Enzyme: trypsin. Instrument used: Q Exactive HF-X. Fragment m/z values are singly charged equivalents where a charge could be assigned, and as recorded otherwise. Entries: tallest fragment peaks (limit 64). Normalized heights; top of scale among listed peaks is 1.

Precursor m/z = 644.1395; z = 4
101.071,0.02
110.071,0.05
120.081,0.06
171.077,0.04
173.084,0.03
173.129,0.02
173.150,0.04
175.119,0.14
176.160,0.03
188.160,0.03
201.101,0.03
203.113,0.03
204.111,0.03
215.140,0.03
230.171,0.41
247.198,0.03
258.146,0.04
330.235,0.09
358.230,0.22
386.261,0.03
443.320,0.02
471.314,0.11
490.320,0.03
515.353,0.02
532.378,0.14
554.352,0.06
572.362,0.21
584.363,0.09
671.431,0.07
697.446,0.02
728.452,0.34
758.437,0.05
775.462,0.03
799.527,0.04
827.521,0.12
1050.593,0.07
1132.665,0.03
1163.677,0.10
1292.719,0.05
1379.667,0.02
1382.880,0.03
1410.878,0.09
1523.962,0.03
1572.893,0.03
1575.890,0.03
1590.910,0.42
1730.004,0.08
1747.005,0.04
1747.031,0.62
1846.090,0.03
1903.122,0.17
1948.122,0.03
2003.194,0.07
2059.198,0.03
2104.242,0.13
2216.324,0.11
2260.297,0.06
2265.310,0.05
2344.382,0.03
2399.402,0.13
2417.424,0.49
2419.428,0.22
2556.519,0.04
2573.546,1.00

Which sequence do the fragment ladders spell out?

Precursor m/z = 644.1395, charge = 4+, neutral mass = 2572.529 Da.

y fragments, read from the C-terminus, starting with one water and one proton (19.018):
y1 175.119: +156.101 = R
y2 532.378: +357.259 = K(+229.16)
y4 775.462: +243.084 = tentatively D + Q, or E + N, or G + W, order unknown
y6 1050.593: +275.131 = tentatively F + Q, order unknown
y7 1163.677: +113.084 = L/I
y8 1292.719: +129.042 = E
y10 1747.031: +454.312 = tentatively K(+229.16) + P, order unknown
y11 1846.090: +99.059 = V
y12 1903.122: +57.032 = G
y(n) 2216.324: +313.202 = a stretch of undetermined residues
The last y ion falls 357.21 short of MH+, which corresponds to Q with the terminal +229.16

The b-ion series, read from the N-terminus, with a start of 1.007 (one proton):
b1 358.230: +357.223 = Q with the terminal +229.16
b2 471.314: +113.084 = L/I
b3 572.362: +101.048 = T
b4 671.431: +99.069 = V
b5 728.452: +57.021 = G
b6 827.521: +99.069 = V
b(n) 1410.878: +583.357 = a stretch of undetermined residues
b(n) 1523.962: +113.084 = L/I

These steps get as far as [TMT6plex]-QLTVGV{454.312}EL{275.131}{243.084}K[TMT6plex]R, leaving the gaps open. L stands for leucine or isoleucine, which have the same mass.

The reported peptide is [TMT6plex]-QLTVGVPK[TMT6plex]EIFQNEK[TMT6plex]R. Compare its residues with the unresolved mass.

The gap of 454.312 is PK[TMT6plex], calculated 454.311.
The gap of 275.131 is FQ, calculated 275.127.
The gap of 243.084 is NE, calculated 243.086.
The peptide's calculated mass is 2572.531 Da.

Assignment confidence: 0.99
Ion assignments: {"immonium Q": 101.07, "immonium F": 120.08, "y1": 175.12, "LT internal": 215.14, "cleaved tag": 230.17, "TVG internal": 258.15, "a1": 330.24, "b1": 358.23, "a2": 443.32, "b2": 471.31, "y2-NH3": 515.35, "y2": 532.38, "b3-H2O": 554.35, "b3": 572.36, "PK[TMT6plex]E internal": 584.36, "b4": 671.43, "PK[TMT6plex]EI internal": 697.45, "b5": 728.45, "y4-NH3": 758.44, "y4": 775.46, "a6": 799.53, "b6": 827.52, "y6": 1050.59, "y7": 1163.68, "y8": 1292.72, "a9": 1382.88, "b9": 1410.88, "b10": 1523.96, "y10-NH3": 1730.00, "y10": 1747.03, "y11": 1846.09, "y12": 1903.12, "y15": 2216.32, "p": 2573.55}